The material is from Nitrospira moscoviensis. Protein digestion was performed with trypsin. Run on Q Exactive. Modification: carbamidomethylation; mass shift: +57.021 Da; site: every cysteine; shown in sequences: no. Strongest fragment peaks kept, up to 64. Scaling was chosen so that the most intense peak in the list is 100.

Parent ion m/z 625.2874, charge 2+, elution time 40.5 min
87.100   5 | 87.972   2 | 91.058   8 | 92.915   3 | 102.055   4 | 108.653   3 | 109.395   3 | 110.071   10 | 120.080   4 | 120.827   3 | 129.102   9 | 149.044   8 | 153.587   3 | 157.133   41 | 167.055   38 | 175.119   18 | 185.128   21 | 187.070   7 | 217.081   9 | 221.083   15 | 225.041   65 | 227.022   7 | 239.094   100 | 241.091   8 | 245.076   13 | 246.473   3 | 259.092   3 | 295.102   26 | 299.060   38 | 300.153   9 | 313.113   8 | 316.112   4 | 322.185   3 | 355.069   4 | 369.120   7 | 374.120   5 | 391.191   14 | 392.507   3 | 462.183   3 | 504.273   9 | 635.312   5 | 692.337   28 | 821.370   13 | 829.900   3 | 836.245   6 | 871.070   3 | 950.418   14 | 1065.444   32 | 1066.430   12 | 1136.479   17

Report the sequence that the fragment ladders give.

The precursor's neutral mass is 1248.560 Da, given m/z 625.2874 and charge 2+.

Here is the y series, read from the C-terminus and starting from water plus a proton (19.018):
y1 175.119: +156.101 = R
y3 391.191: +216.072 = a gap that fits D + T, or E + S (order open)
y4 504.273: +113.082 = L/I
y5 635.312: +131.039 = M
y6 692.337: +57.025 = G
y7 821.370: +129.033 = E
y8 950.418: +129.048 = E
y9 1065.444: +115.026 = D
y10 1136.479: +71.035 = A
MH+ exceeds the last y ion by 113.09, corresponding to L/I

b series, reading in from the N-terminus, initial value a proton (1.007):
b2 185.128: +184.121 = a gap that fits A + L/I (order open)
b3 300.153: +115.025 = D

What the steps support is LADEEGML[gap 216.072]R; they leave the rest open. Leu and Ile weigh the same, so both are written L.

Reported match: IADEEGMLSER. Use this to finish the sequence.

SE weighs 216.075, for the gap of 216.072.
The whole peptide comes to 1248.566 Da, against 1248.560 measured.

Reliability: very high
Matched peaks: 102.055: imm E, 157.133: a2, 175.119: y1, 185.128: b2, 300.153: b3, 316.112: ADE internal, 374.120: DEE internal, 391.191: y3, 504.273: y4, 635.312: y5, 692.337: y6, 821.370: y7, 950.418: y8, 1065.444: y9, 1136.479: y10